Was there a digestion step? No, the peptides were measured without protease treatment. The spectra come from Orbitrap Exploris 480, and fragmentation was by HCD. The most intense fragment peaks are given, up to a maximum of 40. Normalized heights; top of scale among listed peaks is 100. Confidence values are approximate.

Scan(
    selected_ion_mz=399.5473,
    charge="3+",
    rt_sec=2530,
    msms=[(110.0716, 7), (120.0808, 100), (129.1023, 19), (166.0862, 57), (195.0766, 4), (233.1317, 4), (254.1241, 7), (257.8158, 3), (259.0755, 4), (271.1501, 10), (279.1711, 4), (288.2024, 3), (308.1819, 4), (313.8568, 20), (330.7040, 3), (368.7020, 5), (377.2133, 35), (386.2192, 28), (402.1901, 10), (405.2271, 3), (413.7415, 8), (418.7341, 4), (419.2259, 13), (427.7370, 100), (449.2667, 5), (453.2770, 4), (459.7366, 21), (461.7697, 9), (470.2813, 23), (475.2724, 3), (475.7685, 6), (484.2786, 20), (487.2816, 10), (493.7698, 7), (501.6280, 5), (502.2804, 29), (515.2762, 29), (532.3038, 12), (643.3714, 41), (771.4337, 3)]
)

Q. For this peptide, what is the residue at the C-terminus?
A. Phenylalanine, written F.

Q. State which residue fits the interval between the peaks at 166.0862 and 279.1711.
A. A gap of 113.0849 fits leucine or isoleucine (L/I), residue mass 113.0841.

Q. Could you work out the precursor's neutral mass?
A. The value is 1195.620 Da, the product of (m/z − 1.00728) and 3.

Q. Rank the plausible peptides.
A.
1) NRMLKQM(+15.99)LF, probability 99%

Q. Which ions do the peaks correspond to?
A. 166.09 -> y1; 279.17 -> y2; 271.15 -> b2; 402.19 -> b3; 515.28 -> b4; 643.37 -> b5; 771.43 -> b6; 386.22 -> b6 2+; 459.74 -> b7 2+; 254.12 -> b2-NH3; 377.21 -> b6-H2O 2+; 487.28 -> a4; 120.08 -> immonium F

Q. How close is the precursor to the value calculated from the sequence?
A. A theoretical m/z of 399.5475 puts the error at -0.4 ppm.